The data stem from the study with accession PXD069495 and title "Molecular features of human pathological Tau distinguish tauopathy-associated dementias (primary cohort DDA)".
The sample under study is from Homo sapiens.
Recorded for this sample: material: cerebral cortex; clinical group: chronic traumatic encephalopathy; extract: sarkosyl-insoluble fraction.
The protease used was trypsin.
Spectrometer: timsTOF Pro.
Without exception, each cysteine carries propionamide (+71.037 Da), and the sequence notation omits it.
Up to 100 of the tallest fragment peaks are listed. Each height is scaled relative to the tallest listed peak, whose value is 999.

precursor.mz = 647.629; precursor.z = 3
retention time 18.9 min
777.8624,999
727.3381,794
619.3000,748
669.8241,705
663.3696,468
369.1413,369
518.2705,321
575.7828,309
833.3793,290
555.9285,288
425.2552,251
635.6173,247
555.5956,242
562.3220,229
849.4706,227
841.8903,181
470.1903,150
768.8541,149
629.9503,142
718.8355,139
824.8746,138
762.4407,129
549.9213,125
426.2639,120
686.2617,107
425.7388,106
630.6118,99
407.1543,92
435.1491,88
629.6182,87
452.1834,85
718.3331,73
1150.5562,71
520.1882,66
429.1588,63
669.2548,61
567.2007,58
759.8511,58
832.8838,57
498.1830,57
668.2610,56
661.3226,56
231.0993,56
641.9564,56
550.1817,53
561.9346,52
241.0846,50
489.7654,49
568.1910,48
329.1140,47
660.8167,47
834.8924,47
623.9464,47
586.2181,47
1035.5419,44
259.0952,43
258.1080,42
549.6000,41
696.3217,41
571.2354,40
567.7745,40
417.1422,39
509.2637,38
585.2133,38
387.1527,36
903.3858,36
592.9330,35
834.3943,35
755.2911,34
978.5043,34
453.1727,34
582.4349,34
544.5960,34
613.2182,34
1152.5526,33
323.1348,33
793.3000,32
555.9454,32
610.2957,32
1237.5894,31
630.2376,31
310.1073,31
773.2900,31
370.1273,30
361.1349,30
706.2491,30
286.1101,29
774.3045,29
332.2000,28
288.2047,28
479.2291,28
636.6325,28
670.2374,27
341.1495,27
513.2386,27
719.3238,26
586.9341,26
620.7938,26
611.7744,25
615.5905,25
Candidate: EEQTDTSDGESVTHHIR
Certainty: 0.99
Molecular formula: C77H121N25O34 | Bond coverage: 14 of 16 | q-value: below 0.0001 | Observed mass: 1939.865 Da | Residues whose order the peaks leave open: I16-R17
What each peak is: 288.2047 -> y2, 425.2552 -> y3, 562.3220 -> y4, 663.3696 -> y5, 762.4407 -> y6, 849.4706 -> y7, 978.5043 -> y8, 489.7654 -> y8++, 1035.5419 -> y9, 518.2705 -> y9++, 1150.5562 -> y10, 575.7828 -> y10++, 1237.5894 -> y11, 619.3000 -> y11++, 669.8241 -> y12++, 727.3381 -> y13++, 777.8624 -> y14++, 841.8903 -> y15++, 259.0952 -> b2, 387.1527 -> b3, 509.2637 -> y9-H2O++, 610.2957 -> y11-H2O++, 660.8167 -> y12-H2O++, 661.3226 -> y12-NH3++, 718.3331 -> y13-H2O++, 718.8355 -> y13-NH3++, 768.8541 -> y14-H2O++, 832.8838 -> y15-H2O++, 833.3793 -> y15-NH3++, 241.0846 -> b2-H2O, 369.1413 -> b3-H2O, 370.1273 -> b3-NH3, 470.1903 -> b4-H2O, 585.2133 -> b5-H2O, 686.2617 -> b6-H2O, 773.2900 -> b7-H2O, 231.0993 -> a2, 641.9564 -> precursor-NH3+++, 258.1080 -> int EQ, 361.1349 -> int TSDG